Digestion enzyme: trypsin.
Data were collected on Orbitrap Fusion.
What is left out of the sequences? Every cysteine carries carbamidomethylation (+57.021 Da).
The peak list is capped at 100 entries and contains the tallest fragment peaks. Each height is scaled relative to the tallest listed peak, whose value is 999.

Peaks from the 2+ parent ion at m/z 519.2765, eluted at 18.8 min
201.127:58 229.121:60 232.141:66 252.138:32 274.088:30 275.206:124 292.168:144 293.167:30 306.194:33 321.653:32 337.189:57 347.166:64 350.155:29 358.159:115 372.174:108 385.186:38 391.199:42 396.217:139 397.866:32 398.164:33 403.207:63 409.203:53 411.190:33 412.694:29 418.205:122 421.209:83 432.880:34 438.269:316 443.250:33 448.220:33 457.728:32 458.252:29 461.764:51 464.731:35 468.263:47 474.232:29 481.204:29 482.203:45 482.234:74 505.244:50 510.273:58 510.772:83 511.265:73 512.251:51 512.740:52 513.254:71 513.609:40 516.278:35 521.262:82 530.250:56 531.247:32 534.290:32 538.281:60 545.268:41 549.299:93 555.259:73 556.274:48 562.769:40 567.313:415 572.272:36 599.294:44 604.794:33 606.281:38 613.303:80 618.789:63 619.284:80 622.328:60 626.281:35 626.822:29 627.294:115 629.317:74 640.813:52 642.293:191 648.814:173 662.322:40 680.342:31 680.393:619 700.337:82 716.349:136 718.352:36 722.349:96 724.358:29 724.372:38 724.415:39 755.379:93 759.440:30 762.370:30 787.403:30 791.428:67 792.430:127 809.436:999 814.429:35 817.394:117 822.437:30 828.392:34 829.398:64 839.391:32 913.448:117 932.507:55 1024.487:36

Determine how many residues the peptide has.
Peptide length = 8 residues.

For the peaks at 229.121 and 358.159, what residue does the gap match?
The two peaks differ by 129.038; this matches glutamate (E), residue mass 129.043.

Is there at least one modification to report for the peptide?
Nope.

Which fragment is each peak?
275.206 y2 +KK
438.269 y3 +Y
567.313 y4 +E
680.393 y5 +I
809.436 y6 +E
461.764 y7²⁺ +L
229.121 b2 +DL
358.159 b3 +E
549.299 y4-H2O
791.428 y6-H2O
396.217 y6-H2O²⁺
510.273 p-H2O²⁺
372.174 int(EIE)
421.209 int(EYK)
534.290 int(IEYK)

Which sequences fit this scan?
DLEIEYKK [0.99]

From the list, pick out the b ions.
b2 and b3.

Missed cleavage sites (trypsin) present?
It contains 1, located after K7.

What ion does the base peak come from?
m/z: 809.436 | Ion: y6 | Description: the last 6 residues (EIEYKK), charge 1+

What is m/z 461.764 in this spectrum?
Identity of m/z 461.764: y7²⁺ - the last 7 residues (LEIEYKK), charge 2+.